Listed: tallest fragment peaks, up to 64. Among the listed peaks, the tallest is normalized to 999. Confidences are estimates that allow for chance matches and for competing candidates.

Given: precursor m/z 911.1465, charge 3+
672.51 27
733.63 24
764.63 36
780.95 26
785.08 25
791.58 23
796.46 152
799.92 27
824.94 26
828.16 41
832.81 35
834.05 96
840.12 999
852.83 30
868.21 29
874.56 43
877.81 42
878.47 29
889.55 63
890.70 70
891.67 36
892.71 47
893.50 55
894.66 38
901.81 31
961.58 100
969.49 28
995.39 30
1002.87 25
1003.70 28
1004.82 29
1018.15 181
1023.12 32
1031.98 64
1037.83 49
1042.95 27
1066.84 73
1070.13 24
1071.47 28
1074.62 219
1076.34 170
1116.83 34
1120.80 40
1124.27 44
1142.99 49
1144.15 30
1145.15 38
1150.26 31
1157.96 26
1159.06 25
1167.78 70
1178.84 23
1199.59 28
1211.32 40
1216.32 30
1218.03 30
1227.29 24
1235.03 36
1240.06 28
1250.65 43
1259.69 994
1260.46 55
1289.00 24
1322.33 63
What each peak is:
| m/z | ion |
|---|---|
| 961.58 | y17 2+ |
| 1018.15 | y18 2+ +L |
| 1074.62 | y19 2+ +I |
| 1259.69 | y23 2+ |
| 840.12 | y23 3+ |
Best hit: VNPSSVILSSVLMLEHLGWQEAADK[+8.0142]
Probability: 90%
Precursor mass error: +1.3 ppm
Bonds covered: 4 of 24
Protein: Isocitrate dehydrogenase [NADP] (icd, P65099)
Measured neutral mass: 2730.418 Da

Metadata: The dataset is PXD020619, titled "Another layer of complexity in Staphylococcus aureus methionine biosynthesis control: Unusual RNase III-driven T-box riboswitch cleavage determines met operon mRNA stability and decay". Sample organism: Staphylococcus aureus subsp. aureus str. Newman. Proteins were proteolysed with trypsin. The method of fragmentation was CID. MS2 resolution: low (0.5 m/z tolerance).